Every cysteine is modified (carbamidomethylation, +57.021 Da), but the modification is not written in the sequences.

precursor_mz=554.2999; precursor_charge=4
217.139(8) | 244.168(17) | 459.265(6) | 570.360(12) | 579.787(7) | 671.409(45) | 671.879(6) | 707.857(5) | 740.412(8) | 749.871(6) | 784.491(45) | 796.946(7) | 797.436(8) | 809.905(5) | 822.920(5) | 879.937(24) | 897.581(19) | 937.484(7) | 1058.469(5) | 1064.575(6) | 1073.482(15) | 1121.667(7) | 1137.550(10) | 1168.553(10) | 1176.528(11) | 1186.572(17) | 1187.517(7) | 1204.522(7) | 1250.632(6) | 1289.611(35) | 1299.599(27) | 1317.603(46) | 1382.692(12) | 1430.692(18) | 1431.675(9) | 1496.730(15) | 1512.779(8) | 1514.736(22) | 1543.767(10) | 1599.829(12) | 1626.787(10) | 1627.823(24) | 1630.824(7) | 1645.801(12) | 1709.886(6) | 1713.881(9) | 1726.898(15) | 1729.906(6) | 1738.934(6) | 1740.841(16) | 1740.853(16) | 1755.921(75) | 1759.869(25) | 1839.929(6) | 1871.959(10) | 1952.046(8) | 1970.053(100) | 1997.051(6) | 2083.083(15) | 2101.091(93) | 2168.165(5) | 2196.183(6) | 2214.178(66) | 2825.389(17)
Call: LMK[+86.0368]YGGHGYSHILTNIVPK
Probability: 0.90
Modifications: hydroxyisobutyrylation on K3
Elemental formula: C102H160N26O27S
Matched intensity: 67%
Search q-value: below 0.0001
Source protein: N-acetyltaurine hydrolase (Pter, Q60866)
Species: Mus musculus
Observed mass: 2213.170 Da
Order not fixed by the main ion series: G5-Y9, S10-H11, P18-K19
Assigned peaks:
mz,ion
217.139,a2
244.168,y2
459.265,b3
570.360,y5
671.409,y6
784.491,y7
796.946,y15++
822.920,b14++
879.937,b15++
897.581,y8
1121.667,y10
1289.611,a11
1299.599,b11-H2O
1317.603,b11
1430.692,b12
1543.767,b13
1626.787,b14-H2O
1627.823,b14-NH3
1740.853,b15-H2O
1755.921,y16
1871.959,b16
1952.046,y17-H2O
1970.053,y17
2083.083,y18-H2O
2101.091,y18
2214.178,precursor

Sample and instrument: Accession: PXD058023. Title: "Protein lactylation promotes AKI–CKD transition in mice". Taxon: Mus musculus. Sample details: material: kidney. Proteins were proteolysed with trypsin. The spectra were recorded on timsTOF Pro. Fragment m/z values are singly charged equivalents where a charge could be assigned, and as recorded otherwise.